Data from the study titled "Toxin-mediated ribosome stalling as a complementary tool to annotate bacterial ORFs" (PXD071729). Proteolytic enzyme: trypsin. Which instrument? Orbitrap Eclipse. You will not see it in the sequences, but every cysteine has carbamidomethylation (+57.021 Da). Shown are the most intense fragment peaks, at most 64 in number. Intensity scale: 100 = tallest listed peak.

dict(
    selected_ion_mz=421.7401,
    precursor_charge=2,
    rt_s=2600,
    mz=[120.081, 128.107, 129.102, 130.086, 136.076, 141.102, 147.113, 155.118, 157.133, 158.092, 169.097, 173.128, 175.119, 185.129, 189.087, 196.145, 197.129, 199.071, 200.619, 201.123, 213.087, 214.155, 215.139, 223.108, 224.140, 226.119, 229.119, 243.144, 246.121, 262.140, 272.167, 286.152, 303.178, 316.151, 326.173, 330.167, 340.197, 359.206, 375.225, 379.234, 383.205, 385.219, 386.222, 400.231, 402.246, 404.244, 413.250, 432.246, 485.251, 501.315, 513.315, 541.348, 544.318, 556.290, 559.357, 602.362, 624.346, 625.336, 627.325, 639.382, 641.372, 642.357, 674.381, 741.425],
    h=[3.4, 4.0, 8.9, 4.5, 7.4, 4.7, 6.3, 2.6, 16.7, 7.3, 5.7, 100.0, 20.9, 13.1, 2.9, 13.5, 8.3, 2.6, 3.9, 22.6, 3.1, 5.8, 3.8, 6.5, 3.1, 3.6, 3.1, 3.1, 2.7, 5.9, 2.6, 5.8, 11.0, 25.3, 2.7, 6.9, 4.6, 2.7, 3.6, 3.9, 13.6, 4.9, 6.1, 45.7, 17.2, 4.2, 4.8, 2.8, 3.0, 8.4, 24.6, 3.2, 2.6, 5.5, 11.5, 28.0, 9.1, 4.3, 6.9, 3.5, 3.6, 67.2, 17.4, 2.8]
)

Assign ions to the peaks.
175.119	y1
303.178	y3
400.231	y4
200.619	y4^2
513.315	y5
642.357	y6
741.425	y7
201.123	b2
330.167	b3
158.092	y1-NH3
286.152	y3-NH3
383.205	y4-NH3
624.346	y6-H2O
625.336	y6-NH3
173.128	a2
141.102	internal PA-CO
169.097	internal PA
226.119	internal PAG
229.119	internal VE

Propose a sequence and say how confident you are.
TVELPAGR
Match confidence: 99%

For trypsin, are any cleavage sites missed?
No site was missed.

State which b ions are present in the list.
b2 and b3.